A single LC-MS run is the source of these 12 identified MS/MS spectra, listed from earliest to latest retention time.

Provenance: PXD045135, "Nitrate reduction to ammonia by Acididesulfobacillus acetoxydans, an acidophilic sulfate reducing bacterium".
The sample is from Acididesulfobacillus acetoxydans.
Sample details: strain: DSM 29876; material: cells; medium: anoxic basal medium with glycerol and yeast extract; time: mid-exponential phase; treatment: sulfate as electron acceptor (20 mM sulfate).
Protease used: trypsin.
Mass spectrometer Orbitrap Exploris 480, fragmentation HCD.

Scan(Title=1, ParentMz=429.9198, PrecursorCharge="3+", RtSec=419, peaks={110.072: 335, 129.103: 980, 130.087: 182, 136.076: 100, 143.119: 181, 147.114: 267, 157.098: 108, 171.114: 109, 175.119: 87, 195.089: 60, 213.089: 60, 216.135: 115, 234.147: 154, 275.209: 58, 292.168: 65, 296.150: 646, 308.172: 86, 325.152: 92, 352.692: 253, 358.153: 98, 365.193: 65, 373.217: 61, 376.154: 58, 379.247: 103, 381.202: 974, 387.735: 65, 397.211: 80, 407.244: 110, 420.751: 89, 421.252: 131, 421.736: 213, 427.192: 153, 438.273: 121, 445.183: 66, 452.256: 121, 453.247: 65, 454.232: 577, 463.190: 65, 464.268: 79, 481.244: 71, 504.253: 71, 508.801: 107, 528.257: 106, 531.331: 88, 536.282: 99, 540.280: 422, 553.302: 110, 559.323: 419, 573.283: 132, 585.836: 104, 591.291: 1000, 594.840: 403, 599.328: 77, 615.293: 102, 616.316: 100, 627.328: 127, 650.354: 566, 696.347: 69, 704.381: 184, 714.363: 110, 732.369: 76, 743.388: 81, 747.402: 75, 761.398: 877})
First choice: VATIEKVESRR - good
Annotated peaks: {"143.119": "a2", "171.114": "b2", "175.119": "y1", "373.217": "y9^3", "387.735": "y6^2", "452.256": "y7^2", "508.801": "y8^2", "559.323": "y9^2", "585.836": "y10-H2O^2", "594.840": "y10^2"}
Probably mixed in: VGIHGYSK (2+), giving y1 147.114, b2 157.098, y2 234.147, y3 397.211, b4 407.244, y4 454.232, y5 591.291, b6 627.328, y6 704.381, b7 714.363, y7 761.398

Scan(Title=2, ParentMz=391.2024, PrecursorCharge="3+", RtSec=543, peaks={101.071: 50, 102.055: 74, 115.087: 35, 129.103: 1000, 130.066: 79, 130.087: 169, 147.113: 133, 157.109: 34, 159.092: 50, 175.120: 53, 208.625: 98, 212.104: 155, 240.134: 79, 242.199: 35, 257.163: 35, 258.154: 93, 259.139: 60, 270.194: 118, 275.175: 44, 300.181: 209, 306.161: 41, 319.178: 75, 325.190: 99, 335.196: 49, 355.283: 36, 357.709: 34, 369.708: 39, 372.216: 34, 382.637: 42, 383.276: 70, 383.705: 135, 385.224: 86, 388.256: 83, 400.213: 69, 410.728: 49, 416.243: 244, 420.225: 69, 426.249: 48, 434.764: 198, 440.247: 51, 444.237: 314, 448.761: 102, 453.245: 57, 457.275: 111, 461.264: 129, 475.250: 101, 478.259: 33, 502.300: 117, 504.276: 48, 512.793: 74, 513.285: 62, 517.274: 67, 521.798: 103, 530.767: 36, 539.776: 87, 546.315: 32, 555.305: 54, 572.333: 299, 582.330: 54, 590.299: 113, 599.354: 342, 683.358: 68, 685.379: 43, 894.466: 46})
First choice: ESPGSPAWGRK - good
Annotated peaks: {"102.055": "a1", "129.103": "y1-H2O", "130.087": "y1-NH3", "147.113": "y1", "159.092": "imm W", "319.178": "y9^3", "357.709": "y6^2", "478.259": "y9^2", "546.315": "y4"}
Probably mixed in: RTWKPNLQK (3+), giving b2 258.154, y3 388.256, b3 444.237, y4 502.300, b4 572.333, y5 599.354

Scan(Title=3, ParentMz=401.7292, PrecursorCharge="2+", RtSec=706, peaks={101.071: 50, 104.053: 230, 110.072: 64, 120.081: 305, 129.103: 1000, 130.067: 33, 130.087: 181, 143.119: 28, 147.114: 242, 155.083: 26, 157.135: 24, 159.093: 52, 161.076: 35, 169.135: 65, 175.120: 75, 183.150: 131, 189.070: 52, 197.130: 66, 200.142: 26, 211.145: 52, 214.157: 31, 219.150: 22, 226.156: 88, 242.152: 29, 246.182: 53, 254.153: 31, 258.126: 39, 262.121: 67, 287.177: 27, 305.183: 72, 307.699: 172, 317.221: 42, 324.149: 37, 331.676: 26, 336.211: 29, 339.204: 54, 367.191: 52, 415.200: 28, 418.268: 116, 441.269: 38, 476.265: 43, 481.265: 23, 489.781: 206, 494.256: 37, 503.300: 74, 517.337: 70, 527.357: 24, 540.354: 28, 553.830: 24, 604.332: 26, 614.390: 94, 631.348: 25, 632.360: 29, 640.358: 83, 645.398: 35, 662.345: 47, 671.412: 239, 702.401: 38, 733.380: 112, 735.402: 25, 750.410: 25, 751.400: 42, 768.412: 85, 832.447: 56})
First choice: MGPVISAK - firm
Annotated peaks: {"104.053": "imm M", "129.103": "y1-H2O", "130.087": "y1-NH3", "147.114": "y1", "161.076": "a2", "189.070": "b2", "200.142": "y2-H2O", "254.153": "internal GPV", "258.126": "a3", "305.183": "y3", "307.699": "y6^2", "336.211": "y7^2", "418.268": "y4", "517.337": "y5", "614.390": "y6", "671.412": "y7"}

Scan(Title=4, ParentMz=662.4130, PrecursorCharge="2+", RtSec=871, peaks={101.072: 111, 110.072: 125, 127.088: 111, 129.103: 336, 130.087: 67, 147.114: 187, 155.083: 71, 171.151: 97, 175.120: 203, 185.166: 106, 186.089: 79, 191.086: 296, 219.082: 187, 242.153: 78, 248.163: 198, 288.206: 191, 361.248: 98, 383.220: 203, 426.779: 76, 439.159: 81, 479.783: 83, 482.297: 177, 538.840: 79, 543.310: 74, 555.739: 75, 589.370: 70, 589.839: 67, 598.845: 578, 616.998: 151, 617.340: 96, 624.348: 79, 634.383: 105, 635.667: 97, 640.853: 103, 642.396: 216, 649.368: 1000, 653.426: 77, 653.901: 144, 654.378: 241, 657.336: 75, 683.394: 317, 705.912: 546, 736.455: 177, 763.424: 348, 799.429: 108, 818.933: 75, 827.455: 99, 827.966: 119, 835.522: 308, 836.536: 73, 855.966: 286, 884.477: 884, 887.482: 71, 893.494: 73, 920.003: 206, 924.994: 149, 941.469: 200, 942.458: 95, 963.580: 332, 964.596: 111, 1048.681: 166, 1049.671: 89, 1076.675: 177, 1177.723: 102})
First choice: IAARGPVAVQLTK - good
Annotated peaks: {"101.072": "imm Q", "129.103": "y1-H2O", "130.087": "y1-NH3", "147.114": "y1", "248.163": "y2", "361.248": "y3", "482.297": "b10^2", "538.840": "b11^2", "589.370": "b12^2", "642.396": "y6-NH3", "653.901": "prec-NH3^2", "736.455": "b8", "835.522": "b9", "963.580": "b10", "1048.681": "a11", "1076.675": "b11", "1177.723": "b12"}

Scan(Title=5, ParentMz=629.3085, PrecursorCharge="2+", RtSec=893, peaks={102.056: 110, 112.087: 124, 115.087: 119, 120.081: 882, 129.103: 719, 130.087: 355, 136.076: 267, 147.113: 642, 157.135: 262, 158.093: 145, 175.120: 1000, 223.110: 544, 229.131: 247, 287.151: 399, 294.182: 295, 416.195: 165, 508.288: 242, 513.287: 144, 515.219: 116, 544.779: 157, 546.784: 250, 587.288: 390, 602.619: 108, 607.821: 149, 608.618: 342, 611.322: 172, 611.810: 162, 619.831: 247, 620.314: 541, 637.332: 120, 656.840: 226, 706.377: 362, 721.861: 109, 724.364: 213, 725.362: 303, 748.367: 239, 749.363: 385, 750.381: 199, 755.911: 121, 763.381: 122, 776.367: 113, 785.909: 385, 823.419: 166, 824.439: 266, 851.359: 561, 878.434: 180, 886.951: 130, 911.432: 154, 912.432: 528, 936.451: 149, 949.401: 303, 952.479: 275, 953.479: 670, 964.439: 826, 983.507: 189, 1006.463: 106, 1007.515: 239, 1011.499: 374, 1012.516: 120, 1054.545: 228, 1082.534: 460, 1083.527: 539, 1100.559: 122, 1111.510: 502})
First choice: SYEERGELFK - good
Annotated peaks: {"102.056": "imm E", "112.087": "imm R-NH3", "120.081": "imm F", "129.103": "y1-H2O", "130.087": "y1-NH3", "136.076": "imm Y", "147.113": "y1", "223.110": "a2", "294.182": "y2", "851.359": "b7", "936.451": "a8", "964.439": "b8", "1007.515": "y8", "1111.510": "b9"}
Probably mixed in: FREVSEYVAR (2+), giving y1 175.120, y4 508.288, y5 637.332, y6 724.364, b6 748.367, b7 911.432, y8 952.479

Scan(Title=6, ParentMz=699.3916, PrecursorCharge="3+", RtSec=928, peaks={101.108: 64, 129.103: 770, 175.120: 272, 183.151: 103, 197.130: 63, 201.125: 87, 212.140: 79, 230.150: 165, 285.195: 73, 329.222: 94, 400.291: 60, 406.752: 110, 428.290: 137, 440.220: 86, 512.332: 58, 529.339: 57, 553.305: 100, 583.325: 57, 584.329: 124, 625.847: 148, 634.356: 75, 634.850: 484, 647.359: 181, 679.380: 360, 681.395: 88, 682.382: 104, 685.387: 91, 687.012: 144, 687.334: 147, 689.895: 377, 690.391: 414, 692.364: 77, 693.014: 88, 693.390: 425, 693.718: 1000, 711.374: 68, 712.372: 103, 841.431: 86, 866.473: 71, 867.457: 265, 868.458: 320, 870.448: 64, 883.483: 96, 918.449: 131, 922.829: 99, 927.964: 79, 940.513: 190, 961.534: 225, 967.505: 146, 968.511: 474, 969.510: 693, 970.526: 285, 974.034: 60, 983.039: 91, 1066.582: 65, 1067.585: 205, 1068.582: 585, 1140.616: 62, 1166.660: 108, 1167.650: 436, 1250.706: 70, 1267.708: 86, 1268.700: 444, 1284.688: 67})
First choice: RVGGANYQVPIEVRPERR - good
Annotated peaks: {"175.120": "y1", "406.752": "y6^2", "647.359": "y17^3", "681.395": "y11-NH3^2", "689.895": "y11^2", "690.391": "y11^2 iso1", "692.364": "b13^2", "693.390": "prec-H2O^3", "693.718": "prec-NH3^3", "883.483": "b16^2", "961.534": "b17^2", "970.526": "y17^2", "1284.688": "b12"}
Probably mixed in: KTVVTGVEMFRK (2+), giving b2 230.150, b3 329.222, b4 428.290, b5 529.339, y8 967.505, y9 1066.582

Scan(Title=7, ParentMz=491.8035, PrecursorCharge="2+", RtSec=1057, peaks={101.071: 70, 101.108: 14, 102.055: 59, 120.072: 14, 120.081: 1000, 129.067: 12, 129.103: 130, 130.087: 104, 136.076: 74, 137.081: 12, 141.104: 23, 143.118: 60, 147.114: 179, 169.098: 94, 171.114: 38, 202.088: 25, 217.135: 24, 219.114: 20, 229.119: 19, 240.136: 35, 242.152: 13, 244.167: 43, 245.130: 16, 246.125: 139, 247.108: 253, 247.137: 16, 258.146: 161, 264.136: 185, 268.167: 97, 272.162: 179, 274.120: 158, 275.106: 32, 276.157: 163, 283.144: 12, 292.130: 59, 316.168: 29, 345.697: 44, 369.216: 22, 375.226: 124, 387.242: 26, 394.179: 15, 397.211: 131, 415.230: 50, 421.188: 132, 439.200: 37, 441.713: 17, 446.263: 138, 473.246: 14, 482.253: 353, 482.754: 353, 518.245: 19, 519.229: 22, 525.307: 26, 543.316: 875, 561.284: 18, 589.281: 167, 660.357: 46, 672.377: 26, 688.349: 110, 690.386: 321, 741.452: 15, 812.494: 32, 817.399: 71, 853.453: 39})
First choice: AVAALVVDPK - good
Annotated peaks: {"101.108": "imm K", "129.103": "y1-H2O", "130.087": "y1-NH3", "143.118": "a2", "147.114": "y1", "171.114": "b2", "242.152": "b3", "244.167": "y2", "741.452": "y7", "812.494": "y8"}
Probably mixed in: QYFPAVEK (2+), giving y2 276.157, b2 292.130, y3 375.226, b3 439.200, y4 446.263, y5 543.316, y6 690.386, y7 853.453

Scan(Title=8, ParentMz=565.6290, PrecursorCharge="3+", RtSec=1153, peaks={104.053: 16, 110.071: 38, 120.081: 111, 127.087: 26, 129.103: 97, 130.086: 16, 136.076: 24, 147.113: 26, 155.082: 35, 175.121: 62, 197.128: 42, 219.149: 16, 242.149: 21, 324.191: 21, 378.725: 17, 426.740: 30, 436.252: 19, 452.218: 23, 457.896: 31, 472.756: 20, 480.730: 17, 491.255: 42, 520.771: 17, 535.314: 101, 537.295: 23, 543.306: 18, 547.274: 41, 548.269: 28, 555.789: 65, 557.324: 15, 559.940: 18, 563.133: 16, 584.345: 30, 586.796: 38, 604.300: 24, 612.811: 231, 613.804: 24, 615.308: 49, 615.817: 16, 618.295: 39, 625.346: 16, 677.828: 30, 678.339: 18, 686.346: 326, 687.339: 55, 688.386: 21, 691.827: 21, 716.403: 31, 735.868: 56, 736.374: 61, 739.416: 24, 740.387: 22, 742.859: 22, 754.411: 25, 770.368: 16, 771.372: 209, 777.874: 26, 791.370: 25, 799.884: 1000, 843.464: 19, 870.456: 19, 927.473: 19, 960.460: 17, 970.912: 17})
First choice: (pyro)-QIVFNEEARHALER - firm
Annotated peaks: {"110.071": "imm H", "120.081": "imm F", "175.121": "y1", "197.128": "a2", "324.191": "b3", "457.896": "y11^3", "547.274": "y9-NH3^2", "555.789": "y9^2", "604.300": "b10^2", "612.811": "y10^2", "625.346": "y5", "677.828": "y11-NH3^2", "686.346": "y11^2"}

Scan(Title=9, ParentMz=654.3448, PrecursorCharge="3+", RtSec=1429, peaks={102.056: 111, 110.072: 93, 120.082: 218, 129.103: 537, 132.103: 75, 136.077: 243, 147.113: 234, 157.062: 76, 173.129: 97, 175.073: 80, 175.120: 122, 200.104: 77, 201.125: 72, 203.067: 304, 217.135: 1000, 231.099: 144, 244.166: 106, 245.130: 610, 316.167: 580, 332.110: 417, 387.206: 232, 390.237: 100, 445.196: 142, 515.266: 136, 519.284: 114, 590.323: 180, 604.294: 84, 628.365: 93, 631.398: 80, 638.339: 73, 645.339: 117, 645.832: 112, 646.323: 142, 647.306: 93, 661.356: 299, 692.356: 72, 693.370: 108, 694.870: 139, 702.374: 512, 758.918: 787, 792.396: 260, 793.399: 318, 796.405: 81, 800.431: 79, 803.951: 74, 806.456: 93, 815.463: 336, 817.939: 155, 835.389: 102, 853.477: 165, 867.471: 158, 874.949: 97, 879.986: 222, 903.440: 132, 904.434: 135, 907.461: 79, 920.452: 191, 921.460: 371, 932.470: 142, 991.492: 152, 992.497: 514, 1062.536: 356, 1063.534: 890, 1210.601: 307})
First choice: SDEIIVSREDWSLQRK - good
Annotated peaks: {"102.056": "imm E", "129.103": "y1-H2O", "147.113": "y1", "175.073": "a2", "203.067": "b2", "332.110": "b3", "387.206": "internal WSL", "445.196": "b4", "515.266": "b9^2", "631.398": "y5", "693.370": "y11-H2O^2", "702.374": "y11^2", "758.918": "y12^2", "806.456": "y13-H2O^2", "815.463": "y13^2", "879.986": "y14^2"}

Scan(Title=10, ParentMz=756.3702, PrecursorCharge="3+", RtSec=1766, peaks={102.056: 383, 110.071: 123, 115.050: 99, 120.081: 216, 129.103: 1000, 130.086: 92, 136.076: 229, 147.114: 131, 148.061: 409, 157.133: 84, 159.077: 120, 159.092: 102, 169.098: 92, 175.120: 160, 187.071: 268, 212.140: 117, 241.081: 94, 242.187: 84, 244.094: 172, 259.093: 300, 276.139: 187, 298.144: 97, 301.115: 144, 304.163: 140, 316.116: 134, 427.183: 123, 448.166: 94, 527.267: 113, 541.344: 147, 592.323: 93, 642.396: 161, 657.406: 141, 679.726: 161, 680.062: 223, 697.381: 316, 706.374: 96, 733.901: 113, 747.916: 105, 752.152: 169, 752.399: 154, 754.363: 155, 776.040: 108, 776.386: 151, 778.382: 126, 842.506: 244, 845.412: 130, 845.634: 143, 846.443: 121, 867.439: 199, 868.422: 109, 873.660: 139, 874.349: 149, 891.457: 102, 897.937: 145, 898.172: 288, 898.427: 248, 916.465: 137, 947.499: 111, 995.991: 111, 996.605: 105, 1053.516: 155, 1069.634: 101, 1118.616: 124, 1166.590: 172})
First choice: M(ox)KPYFALGELKVPAEEGGGEE - good
Annotated peaks: {"102.056": "imm E", "120.081": "imm F", "136.076": "imm Y", "148.061": "y1", "212.140": "b2-CH4SO", "244.094": "internal EGG", "259.093": "y2-H2O", "276.139": "b2", "298.144": "internal PAE", "301.115": "internal EGGG", "316.116": "y3-H2O", "427.183": "internal PAEE", "448.166": "y5", "527.267": "b9^2", "697.381": "b12^2", "754.363": "b6", "867.439": "b7", "874.349": "y9", "995.991": "b19^2", "1053.516": "b9", "1166.590": "b10"}

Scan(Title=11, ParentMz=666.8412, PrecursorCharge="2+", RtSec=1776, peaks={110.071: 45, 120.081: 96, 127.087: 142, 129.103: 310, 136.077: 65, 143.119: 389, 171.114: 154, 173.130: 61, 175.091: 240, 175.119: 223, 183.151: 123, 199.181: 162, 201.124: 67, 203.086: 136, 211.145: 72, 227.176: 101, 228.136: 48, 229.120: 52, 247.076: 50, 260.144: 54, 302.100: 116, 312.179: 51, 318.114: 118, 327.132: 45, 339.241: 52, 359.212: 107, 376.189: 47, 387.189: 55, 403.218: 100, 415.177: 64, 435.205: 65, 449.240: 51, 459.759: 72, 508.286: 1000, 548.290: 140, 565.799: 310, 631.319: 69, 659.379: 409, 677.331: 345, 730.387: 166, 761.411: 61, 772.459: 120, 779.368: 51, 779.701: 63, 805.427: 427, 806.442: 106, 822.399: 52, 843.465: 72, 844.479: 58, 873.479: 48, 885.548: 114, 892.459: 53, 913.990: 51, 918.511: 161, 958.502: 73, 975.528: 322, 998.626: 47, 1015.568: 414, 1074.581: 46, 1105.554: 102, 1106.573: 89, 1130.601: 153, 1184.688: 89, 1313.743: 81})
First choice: AMDPLKELMER - firm
Annotated peaks: {"175.091": "a2", "175.119": "y1", "183.151": "internal PL-CO", "203.086": "b2", "211.145": "internal PL", "247.076": "internal MD", "318.114": "b3", "339.241": "internal PLK", "403.218": "y6^2", "435.205": "y3", "459.759": "y7^2", "508.286": "y8^2", "548.290": "y4", "565.799": "y9^2", "631.319": "y10^2", "677.331": "y5", "805.427": "y6", "918.511": "y7", "1015.568": "y8", "1130.601": "y9"}
Probably mixed in: AVGEDIVEGEILLPIHHR (3+), giving b2 171.114, b3 228.136, y2 312.179, y3 449.240, y5 659.379, y6 772.459, y7 885.548, y8 998.626, y10 1184.688, y11 1313.743

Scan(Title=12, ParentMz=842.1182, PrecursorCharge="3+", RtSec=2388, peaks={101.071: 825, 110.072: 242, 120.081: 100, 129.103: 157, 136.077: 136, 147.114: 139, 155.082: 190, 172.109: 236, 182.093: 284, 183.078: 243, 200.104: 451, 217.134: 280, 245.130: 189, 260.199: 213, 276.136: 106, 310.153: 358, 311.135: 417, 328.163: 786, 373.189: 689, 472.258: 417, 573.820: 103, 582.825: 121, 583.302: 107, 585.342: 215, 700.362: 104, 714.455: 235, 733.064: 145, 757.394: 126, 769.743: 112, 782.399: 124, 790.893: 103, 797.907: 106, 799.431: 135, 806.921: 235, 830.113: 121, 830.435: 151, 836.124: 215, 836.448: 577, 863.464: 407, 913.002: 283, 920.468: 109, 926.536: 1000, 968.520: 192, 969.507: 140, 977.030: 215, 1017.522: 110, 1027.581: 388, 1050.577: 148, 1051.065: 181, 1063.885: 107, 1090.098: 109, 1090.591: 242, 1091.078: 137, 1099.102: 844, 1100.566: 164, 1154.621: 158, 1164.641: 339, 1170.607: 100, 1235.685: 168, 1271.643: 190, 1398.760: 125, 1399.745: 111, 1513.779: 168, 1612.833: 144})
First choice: QAQPFQVIVDYAHTPDGLANVLK - firm
Annotated peaks: {"101.071": "a1", "110.072": "imm H", "120.081": "imm F", "129.103": "y1-H2O", "136.077": "imm Y", "147.114": "y1", "172.109": "a2", "182.093": "b2-H2O", "183.078": "b2-NH3", "200.104": "b2", "217.134": "internal PF-CO", "245.130": "internal PF", "260.199": "y2", "276.136": "internal FQ", "310.153": "b3-H2O", "311.135": "b3-NH3", "328.163": "b3", "373.189": "internal QPF", "472.258": "internal PFQV", "573.820": "y11-H2O^2", "582.825": "y11^2", "585.342": "internal PFQVI", "714.455": "y7", "733.064": "y20^3", "757.394": "y14^2", "782.399": "b7-NH3", "790.893": "b14-H2O^2", "797.907": "y15-H2O^2", "799.431": "y22^3", "806.921": "y15^2", "836.124": "prec-H2O^3", "836.448": "prec-NH3^3", "863.464": "y16^2", "913.002": "y17^2", "926.536": "y9", "968.520": "y18-NH3^2", "977.030": "y18^2", "1017.522": "b19-H2O^2", "1027.581": "y10", "1050.577": "y19^2", "1090.098": "y20-H2O^2", "1090.591": "y20-NH3^2", "1099.102": "y20^2", "1154.621": "y21-NH3^2", "1164.641": "y11", "1235.685": "y12", "1271.643": "b11-H2O", "1398.760": "y13", "1513.779": "y14", "1612.833": "y15"}